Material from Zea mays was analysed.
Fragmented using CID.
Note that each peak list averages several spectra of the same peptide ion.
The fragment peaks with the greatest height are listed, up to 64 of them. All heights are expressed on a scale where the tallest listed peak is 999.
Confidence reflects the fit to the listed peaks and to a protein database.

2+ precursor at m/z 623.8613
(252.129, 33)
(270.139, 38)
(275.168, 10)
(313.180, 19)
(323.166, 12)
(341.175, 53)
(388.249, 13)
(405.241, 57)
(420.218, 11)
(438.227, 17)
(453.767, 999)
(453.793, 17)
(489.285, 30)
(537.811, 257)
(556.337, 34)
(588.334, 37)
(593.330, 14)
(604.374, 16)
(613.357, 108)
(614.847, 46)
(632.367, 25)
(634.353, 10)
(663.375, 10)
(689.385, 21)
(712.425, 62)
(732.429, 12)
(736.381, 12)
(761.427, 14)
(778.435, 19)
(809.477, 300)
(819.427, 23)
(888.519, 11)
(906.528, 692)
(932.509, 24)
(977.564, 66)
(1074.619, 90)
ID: ATPAPPVGPALGAK (99%)
Theoretical neutral mass: 1245.7081 Da
Peak identities:
275.168 → y3
388.249 → y4
556.337 → y6
613.357 → y7
712.425 → y8
809.477 → y9
405.241 → y9²⁺
906.528 → y10
453.767 → y10²⁺
977.564 → y11
489.285 → y11²⁺
1074.619 → y12
537.811 → y12²⁺
588.334 → y13²⁺
270.139 → b3
341.175 → b4
438.227 → b5
252.129 → b3-H2O
323.166 → b4-H2O
420.218 → b5-H2O
313.180 → a4
614.847 → prec-H2O²⁺